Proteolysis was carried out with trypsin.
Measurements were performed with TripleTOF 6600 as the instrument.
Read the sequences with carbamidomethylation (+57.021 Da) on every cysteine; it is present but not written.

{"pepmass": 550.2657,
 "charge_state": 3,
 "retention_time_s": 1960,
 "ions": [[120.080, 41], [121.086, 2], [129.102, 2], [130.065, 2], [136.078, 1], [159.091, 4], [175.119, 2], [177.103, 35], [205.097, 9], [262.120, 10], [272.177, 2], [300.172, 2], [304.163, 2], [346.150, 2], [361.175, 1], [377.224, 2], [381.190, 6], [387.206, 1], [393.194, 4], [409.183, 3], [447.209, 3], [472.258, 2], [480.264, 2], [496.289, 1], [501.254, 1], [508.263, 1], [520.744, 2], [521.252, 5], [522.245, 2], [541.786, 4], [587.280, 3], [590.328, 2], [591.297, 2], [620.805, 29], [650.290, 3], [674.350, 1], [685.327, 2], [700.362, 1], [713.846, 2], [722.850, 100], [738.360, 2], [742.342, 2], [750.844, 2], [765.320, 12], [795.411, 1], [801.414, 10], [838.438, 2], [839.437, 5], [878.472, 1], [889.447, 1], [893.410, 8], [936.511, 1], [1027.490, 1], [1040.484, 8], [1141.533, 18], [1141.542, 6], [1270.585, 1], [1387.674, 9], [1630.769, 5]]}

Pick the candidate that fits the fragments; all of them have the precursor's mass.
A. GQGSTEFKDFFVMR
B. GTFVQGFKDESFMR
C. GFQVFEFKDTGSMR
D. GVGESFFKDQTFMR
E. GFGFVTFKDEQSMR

E: GFGFVTFKDEQSMR.

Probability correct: 0.99
What each peak is:
722.850: y12^2+
120.080: immonium F
177.103: a2
620.805: y10^2+
1141.533: y9
765.320: y6
262.120: b3
205.097: b2
1387.674: y11
1040.484: y8
893.410: y7
381.190: a4
521.252: y4
393.194: y3
447.209: y7^2+
409.183: b4
650.290: y5
304.163: int GFV
480.264: a5
591.297: b6-H2O
175.119: y1
520.744: y8^2+
685.327: y11-H2O^2+
713.846: y12-H2O^2+
738.360: b7-H2O
508.263: b5